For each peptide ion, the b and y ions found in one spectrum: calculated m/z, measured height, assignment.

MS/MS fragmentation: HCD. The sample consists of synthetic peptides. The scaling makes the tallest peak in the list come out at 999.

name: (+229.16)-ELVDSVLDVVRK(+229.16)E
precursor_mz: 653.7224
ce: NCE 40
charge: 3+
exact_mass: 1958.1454
mzs: [331.213, 359.213, 430.282, 472.297, 505.318, 571.365, 637.388, 686.392, 694.901, 727.924, 744.435, 773.424, 800.977, 859.556, 872.493, 1100.604]
intensities: [160, 390, 999, 210, 220, 220, 519, 450, 50, 80, 200, 340, 140, 90, 260, 230]
annotation: ["y3^2", "b1", "y5^2", "b2", "y2", "b3", "y9^2", "b4", "y10^2", "b11^2", "y11^2", "b5", "y12^2", "y5", "b6", "b8"]

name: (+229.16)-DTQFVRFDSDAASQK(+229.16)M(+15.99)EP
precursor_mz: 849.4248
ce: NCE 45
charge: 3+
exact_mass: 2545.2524
mzs: [116.071, 345.197, 446.245, 488.774, 574.303, 619.822, 663.338, 712.332, 720.852, 721.372, 756.370, 791.889, 820.440, 835.405, 899.434, 976.541, 1221.598, 1238.637, 1423.657, 1440.696, 1511.733]
intensities: [160, 470, 220, 160, 779, 519, 40, 50, 529, 999, 130, 90, 310, 100, 90, 40, 60, 100, 40, 70, 40]
annotation: ["y1", "b1", "b2", "b6^2", "b3", "b8^2", "b9^2", "y11^2", "b10^2", "b4", "b11^2", "b12^2", "b5", "b13^2", "b14^2", "b6", "y9", "b8", "y11", "b10", "b11"]

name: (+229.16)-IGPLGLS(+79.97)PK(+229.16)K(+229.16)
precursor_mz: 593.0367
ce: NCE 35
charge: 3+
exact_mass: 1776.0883
mzs: [343.254, 367.270, 376.276, 400.276, 415.797, 499.296, 610.413, 667.434, 689.417, 701.417, 717.928, 780.518, 830.586]
intensities: [150, 10, 90, 70, 999, 20, 30, 40, 10, 20, 30, 20, 20]
annotation: ["b1", "y2^2", "y1", "b2", "y3^2", "y4^2", "b4", "b5", "y8^2", "b9^2", "y9^2", "b6", "y3"]

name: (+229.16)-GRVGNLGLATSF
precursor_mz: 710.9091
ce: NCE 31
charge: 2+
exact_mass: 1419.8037
mzs: [166.086, 253.118, 354.166, 442.269, 498.811, 534.330, 584.854, 628.370, 883.531, 996.615, 1067.652, 1168.700]
intensities: [154, 384, 77, 154, 461, 845, 999, 768, 154, 230, 384, 154]
annotation: ["y1", "y2", "y3", "b7^2", "b8^2", "b9^2", "b10^2", "b11^2", "b7", "b8", "b9", "b10"]

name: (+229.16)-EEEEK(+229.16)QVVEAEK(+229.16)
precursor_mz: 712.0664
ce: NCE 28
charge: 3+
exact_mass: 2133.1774
mzs: [359.213, 376.276, 488.255, 505.318, 552.303, 576.355, 616.332, 617.298, 665.866, 694.929, 705.398, 715.401, 746.341, 759.451, 779.922, 804.466, 815.440, 823.972, 879.962, 888.493, 1031.593]
intensities: [150, 330, 110, 120, 290, 420, 729, 120, 999, 240, 270, 500, 100, 130, 320, 250, 100, 90, 130, 90, 30]
annotation: ["b1", "y1", "b2", "y2", "b5^2", "y3", "b6^2", "b3", "b7^2", "y8^2", "y4", "b8^2", "b4", "y9^2", "b9^2", "y5", "b10^2", "y10^2", "b11^2", "y11^2", "y7"]

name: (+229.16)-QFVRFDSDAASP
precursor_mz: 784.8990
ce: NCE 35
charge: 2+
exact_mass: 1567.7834
mzs: [116.071, 203.103, 358.229, 505.297, 511.785, 555.301, 612.814, 648.333, 683.851, 727.367, 760.467, 1022.562, 1064.501, 1211.569, 1224.621, 1295.658, 1366.695, 1453.727]
intensities: [430, 340, 100, 70, 410, 30, 999, 350, 420, 380, 10, 50, 10, 40, 120, 60, 70, 30]
annotation: ["y1", "y2", "b1", "b2", "b6^2", "b7^2", "b8^2", "b9^2", "b10^2", "b11^2", "b4", "b6", "y10", "y11", "b8", "b9", "b10", "b11"]